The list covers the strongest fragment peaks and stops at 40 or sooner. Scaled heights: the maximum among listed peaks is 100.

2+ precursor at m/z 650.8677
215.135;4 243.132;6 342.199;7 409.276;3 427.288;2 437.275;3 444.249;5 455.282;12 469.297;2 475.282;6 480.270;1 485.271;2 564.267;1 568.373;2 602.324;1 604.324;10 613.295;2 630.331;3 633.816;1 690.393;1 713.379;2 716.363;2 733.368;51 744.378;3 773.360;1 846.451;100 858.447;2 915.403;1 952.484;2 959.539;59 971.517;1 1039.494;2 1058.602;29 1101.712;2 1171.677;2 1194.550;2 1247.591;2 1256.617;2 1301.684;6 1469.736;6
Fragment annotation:
| m/z | ion |
|---|---|
| 475.28 | y5 |
| 604.32 | y6 +E |
| 733.37 | y7 +E |
| 846.45 | y8 +L |
| 959.54 | y9 +I |
| 480.27 | y9++ |
| 1058.60 | y10 +V |
| 1171.68 | y11 +L |
| 243.13 | b2 +EL |
| 342.20 | b3 +V |
| 455.28 | b4 +I |
| 568.37 | b5 +L |
| 437.28 | b4-H2O |
| 952.48 | b9-H2O |
| 215.14 | a2 |
| 427.29 | a4 |
Peptide call: ELVILEESGIAK
Confidence: 0.99
Not ruled out: none in contention
PTMs: none
Precursor mass error: -5.9 ppm
Matched intensity: 84%
Observed mass: 1299.721 Da

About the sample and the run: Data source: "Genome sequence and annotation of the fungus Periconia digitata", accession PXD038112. The sample comes from Periconia digitata. Sample conditions: strain: Y3 (CNCM I-4278); material: mycelium. Cleavage enzyme: trypsin. The mass spectrometer used for acquisition was timsTOF Pro.